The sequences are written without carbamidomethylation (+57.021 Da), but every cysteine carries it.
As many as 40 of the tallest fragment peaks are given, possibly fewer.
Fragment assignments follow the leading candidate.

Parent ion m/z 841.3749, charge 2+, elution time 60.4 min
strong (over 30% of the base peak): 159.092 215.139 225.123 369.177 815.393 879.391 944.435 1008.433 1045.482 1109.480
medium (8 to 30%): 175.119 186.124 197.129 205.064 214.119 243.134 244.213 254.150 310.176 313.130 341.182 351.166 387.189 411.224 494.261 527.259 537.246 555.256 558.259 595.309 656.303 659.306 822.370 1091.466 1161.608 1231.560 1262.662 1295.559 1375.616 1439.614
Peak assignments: 310.176 y2 +YK | 411.224 y3 +T | 558.259 y4 +M[Oxidation] | 659.306 y5 +T | 822.370 y6 +Y | 879.391 y7 +G | 1008.433 y8 +E | 1109.480 y9 +T | 1295.559 y10 +W | 1439.614 y12 +GS | 243.134 b2 +EL | 387.189 b4 +GS | 494.261 y4-64 | 595.309 y5-64 | 815.393 y7-64 | 944.435 y8-64 | 1045.482 y9-64 | 1091.466 y9-18 | 1231.560 y10-64 | 1375.616 y12-64 | 225.123 b2-18 | 369.177 b4-18 | 555.256 b5-18 | 656.303 b6-18 | 215.139 a2 | 159.092 imm(W)
Candidate peptides:
1. ELGSWTEGYTM[Oxidation]TYK (confidence 99%)
Calculated monoisotopic mass: 1680.7341 Da | Share of listed intensity explained: 81% | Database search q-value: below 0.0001 | Protein: CBM20 domain-containing protein (EHI_107050, C4M146) | Position in protein: 26-39 | Measured neutral mass: 1680.735 Da | Order not fixed by the main ion series: E1-L2, G3-S4, Y13-K14

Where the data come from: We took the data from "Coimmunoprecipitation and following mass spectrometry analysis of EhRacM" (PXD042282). The specimen is from Entamoeba histolytica HM-1:IMSS. Sample details: strain: HM-1:IMSS; material: trophozoites; genotype: HA-EhRacM overexpression; treatment: DSP crosslinking; medium: BIS medium; extract: anti-HA co-immunoprecipitation eluate. Peptides were produced with trypsin as the protease. Spectra were acquired on Orbitrap Fusion Lumos.